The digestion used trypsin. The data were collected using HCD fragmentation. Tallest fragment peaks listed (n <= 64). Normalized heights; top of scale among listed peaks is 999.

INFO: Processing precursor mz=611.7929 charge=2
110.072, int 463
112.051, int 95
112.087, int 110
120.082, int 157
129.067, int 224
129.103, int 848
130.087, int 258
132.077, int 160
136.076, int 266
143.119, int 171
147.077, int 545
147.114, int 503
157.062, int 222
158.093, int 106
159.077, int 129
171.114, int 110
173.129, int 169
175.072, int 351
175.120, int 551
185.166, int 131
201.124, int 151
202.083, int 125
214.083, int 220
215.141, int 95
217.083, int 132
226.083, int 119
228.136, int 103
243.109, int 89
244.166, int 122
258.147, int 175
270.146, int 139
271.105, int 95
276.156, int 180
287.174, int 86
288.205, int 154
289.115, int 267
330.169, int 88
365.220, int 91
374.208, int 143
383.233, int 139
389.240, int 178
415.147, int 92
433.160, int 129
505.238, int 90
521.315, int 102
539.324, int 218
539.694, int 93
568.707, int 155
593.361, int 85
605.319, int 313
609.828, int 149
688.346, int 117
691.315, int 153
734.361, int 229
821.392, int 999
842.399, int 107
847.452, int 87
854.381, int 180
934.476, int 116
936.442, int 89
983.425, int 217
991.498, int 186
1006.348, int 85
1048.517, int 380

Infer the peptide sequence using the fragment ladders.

The precursor, m/z 611.7929 with charge state 2+, has neutral mass 1221.571 Da.

y series, C-terminal residue first, counted from water plus a proton (19.018):
y1 147.114: +128.096 = K
y2 276.156: +129.042 = E
y3 389.240: +113.084 = L/I
y5 605.319: +216.079 = a gap that fits C + L/I, or D + T, or E + S (order open)
y6 734.361: +129.042 = E
y7 821.392: +87.031 = S
y8 934.476: +113.084 = L/I
y9 991.498: +57.022 = G
y10 1048.517: +57.019 = G
Spacing between the final y ion and MH+: 174.06 = a gap that fits A + C, or S + S (order open)

The b series goes from the N-terminus, and its starting value is a proton (1.007):
b2 175.072: +174.065 = a gap that fits A + C, or S + S (order open)
b 289.115: +114.043 = perhaps N, or G + G

Putting the steps together: <174.065>GGLSE<216.079>LEK. This is not a full sequence. L stands for leucine or isoleucine, which have the same mass.

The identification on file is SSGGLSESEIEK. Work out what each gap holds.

174.065 Da is SS, whose residues add up to 174.064.
216.079 Da is SE, whose residues add up to 216.075.
Whole peptide: calculated 1221.572 Da, measured 1221.571.

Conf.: 0.99
Fragment ions:
129.103 → y(1)-H2O
130.087 → y(1)-NH3
143.119 → internal GL-CO
147.077 → a(2)
147.114 → y(1)
157.062 → b(2)-H2O
171.114 → internal GL
173.129 → internal LS-CO
175.072 → b(2)
201.124 → internal LS
202.083 → internal SGG
214.083 → b(3)-H2O
217.083 → internal SE
228.136 → internal GGL
258.147 → y(2)-H2O
271.105 → b(4)-H2O
276.156 → y(2)
289.115 → b(4)
330.169 → internal LSE
389.240 → y(3)
433.160 → internal SESE
605.319 → y(5)
734.361 → y(6)
821.392 → y(7)
934.476 → y(8)
991.498 → y(9)
1048.517 → y(10)